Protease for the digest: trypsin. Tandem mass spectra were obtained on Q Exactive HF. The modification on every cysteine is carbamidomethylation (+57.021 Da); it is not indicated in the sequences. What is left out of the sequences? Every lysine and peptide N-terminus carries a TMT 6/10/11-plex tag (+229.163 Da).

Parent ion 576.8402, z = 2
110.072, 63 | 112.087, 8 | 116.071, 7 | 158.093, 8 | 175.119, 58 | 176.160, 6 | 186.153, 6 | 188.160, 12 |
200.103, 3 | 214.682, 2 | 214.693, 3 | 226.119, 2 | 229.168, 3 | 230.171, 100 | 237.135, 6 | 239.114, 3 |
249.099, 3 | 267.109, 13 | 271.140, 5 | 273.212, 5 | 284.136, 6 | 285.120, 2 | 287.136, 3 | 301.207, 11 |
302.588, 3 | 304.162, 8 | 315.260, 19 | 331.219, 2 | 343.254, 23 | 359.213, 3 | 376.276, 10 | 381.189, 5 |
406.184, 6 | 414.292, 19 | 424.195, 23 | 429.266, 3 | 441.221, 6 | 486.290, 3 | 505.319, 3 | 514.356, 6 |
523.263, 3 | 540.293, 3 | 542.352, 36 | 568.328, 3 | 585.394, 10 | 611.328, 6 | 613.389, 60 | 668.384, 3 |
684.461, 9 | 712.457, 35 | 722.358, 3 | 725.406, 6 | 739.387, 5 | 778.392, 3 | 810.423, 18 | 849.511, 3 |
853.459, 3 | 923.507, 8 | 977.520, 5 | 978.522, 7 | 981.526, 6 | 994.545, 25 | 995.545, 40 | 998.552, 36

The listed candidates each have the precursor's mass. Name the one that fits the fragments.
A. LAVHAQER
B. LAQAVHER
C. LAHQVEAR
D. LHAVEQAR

The peptide is LAQAVHER (B). Matches (b and y ions) = 7 for A, 13 for B, 5 for C and 3 for D.

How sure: 99%
Assigned peaks:
immonium H	110.072
immonium R-NH3	112.087
y1-NH3+	158.093
y1+	175.119
AQ internal	200.103
tag ion	230.171
VH internal	237.135
HE-CO internal	239.114
HE-H2O internal	249.099
HE internal	267.109
AQA internal	271.140
y2-NH3+	287.136
y2+	304.162
a1+	315.260
b1+	343.254
b2+	414.292
y3-NH3+	424.195
y3+	441.221
a3+	514.356
y4-NH3+	523.263
y4+	540.293
b3+	542.352
precursor-NH3++	568.328
a4+	585.394
y5+	611.328
b4+	613.389
a5+	684.461
b5+	712.457
y6-NH3+	722.358
y6+	739.387
y7+	810.423
b6+	849.511